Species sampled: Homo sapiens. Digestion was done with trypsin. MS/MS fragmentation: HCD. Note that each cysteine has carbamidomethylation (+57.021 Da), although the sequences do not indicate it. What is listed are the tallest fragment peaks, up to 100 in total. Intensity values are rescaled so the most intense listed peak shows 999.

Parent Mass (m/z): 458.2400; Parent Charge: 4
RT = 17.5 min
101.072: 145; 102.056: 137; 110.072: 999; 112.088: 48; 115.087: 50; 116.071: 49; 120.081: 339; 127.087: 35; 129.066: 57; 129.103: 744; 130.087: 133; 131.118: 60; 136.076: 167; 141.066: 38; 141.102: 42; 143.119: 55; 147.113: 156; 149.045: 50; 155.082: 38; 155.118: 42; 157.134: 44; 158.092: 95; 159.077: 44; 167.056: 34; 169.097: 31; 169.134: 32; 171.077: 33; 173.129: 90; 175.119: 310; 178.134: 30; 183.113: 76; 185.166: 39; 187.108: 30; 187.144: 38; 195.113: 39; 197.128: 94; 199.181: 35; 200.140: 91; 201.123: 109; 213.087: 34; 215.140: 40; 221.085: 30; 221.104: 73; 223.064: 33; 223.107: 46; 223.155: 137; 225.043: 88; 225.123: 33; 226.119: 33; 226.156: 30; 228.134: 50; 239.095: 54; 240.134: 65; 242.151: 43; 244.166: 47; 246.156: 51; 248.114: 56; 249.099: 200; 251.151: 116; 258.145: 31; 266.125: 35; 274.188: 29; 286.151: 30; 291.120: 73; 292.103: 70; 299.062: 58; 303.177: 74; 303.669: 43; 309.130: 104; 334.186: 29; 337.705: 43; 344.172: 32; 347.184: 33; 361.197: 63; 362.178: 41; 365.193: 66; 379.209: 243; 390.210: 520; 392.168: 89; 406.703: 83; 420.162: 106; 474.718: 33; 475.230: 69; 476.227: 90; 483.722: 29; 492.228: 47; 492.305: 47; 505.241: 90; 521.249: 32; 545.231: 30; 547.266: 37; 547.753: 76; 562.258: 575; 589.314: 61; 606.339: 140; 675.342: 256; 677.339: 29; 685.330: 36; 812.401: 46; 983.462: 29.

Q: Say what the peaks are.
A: 101.072 is Imm-Q, 110.072 is Imm-H, 112.088 is Imm-R-NH3, 129.066 is internal GA, 158.092 is y1-NH3+, 175.119 is y1+, 200.140 is internal IN-CO, 223.155 is internal HI-CO, 225.123 is b2-NH3+, 228.134 is internal IN, 242.151 is b2+, 246.156 is y2+, 251.151 is internal HI, 266.125 is internal QH, 286.151 is y3-NH3+, 303.177 is y3+, 303.669 is b5++, 309.130 is internal GNH, 361.197 is b3-H2O+, 362.178 is b3-NH3+, 365.193 is internal HIN, 379.209 is b3+, 390.210 is y4+, 406.703 is y8++, 483.722 is y10-NH3++, 492.228 is y10++, 505.241 is y5+, 545.231 is y6-NH3+, 547.266 is y11-H2O++, 547.753 is y11-NH3++, 562.258 is y6+, 589.314 is b5-NH3+, 606.339 is b5+, 675.342 is y7+, 812.401 is y8+, 983.462 is y10+

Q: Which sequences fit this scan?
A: LQHINLQGNHIGDSGAR [0.99]

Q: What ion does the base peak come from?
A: The m/z 110.072 peak is Imm-H, meaning the immonium ion of histidine.

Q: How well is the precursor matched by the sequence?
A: m/z calculated: 458.2396. Resulting error: +0.9 ppm.

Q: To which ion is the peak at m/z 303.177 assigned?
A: The identity of the m/z 303.177 peak is y3+: the last 3 residues (GAR), charge 1+.